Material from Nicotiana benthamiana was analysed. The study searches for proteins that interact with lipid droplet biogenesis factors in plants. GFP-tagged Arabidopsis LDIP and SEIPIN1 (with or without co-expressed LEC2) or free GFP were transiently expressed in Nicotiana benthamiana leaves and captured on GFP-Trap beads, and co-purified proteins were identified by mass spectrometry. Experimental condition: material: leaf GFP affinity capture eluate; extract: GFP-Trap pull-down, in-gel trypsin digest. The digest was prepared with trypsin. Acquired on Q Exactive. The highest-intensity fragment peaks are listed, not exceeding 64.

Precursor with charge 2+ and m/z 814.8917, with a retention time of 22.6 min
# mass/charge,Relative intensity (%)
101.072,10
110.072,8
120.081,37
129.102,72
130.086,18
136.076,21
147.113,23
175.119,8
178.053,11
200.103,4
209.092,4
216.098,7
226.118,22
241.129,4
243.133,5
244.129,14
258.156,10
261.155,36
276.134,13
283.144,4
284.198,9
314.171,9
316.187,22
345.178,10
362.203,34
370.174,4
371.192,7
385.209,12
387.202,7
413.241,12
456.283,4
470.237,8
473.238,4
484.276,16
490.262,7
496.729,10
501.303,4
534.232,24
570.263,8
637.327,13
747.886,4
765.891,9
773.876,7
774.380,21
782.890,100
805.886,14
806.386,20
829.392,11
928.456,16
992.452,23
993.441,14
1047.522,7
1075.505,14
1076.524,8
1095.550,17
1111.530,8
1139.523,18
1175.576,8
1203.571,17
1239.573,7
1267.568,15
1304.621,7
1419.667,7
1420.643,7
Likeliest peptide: TREM(+15.99)PPTYFQTNK (99%)
Elemental formula: C71H109N19O23S; Monoisotopic mass: 1627.7664 Da; Precursor mass error: +1.5 ppm; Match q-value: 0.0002; Order taken from the database: T1-R2, P5-T7
Fragment matches:
imm Q	101.072
imm F	120.081
y1-18	129.102
y1-17	130.086
imm Y	136.076
y1	147.113
TN internal	216.098
b2-17	241.129
y2-17	244.129
b2	258.156
y2	261.155
FQ internal	276.134
y3-17	345.178
y3	362.203
b3-17	370.174
b3	387.202
b4-64	470.237
y4-17	473.238
y4	490.262
b8^2+	496.729
b4	534.232
b9^2+	570.263
y5	637.327
prec-64^2+	782.890
prec-18^2+	805.886
prec-17^2+	806.386
b7	829.392
b8-64	928.456
b8	992.452
y9	1095.550
a9	1111.530
b9	1139.523
b10	1267.568
b11-64	1304.621